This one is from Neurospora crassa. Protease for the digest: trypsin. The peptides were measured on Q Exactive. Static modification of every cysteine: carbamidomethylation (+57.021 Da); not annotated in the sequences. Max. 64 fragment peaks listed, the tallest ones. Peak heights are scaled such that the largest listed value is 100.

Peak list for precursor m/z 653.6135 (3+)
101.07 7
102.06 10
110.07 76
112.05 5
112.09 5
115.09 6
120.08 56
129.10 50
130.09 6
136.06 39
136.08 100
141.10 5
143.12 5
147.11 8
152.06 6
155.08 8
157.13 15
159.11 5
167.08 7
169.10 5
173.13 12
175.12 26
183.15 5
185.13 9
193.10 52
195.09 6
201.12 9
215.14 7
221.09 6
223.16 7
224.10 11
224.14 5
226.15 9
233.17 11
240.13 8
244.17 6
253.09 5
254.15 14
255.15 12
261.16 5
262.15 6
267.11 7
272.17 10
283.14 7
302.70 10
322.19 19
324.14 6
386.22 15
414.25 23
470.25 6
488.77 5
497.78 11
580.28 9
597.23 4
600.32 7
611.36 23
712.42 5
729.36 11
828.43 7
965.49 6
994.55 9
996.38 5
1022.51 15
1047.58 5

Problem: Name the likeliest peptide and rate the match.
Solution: {"GYYDDDAHGHVEADAAPR": "99%"}

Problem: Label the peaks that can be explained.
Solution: imm. Y (136.08); imm. H (110.07); a2 (193.10); y1 (175.12); y4 (414.25); y10 (1022.51); y2-17 (255.15); y7 (729.36); imm. E (102.06); y2 (272.17); y11^2 (580.28); int AAP (240.13); y6 (600.32); y8 (828.43); b2 (221.09); int HG (195.09); y9 (965.49); int AP (169.10); int AP-28 (141.10); imm. R-17 (112.09)

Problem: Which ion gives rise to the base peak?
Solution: The identity of the m/z 136.08 peak is imm. Y: the immonium ion of tyrosine.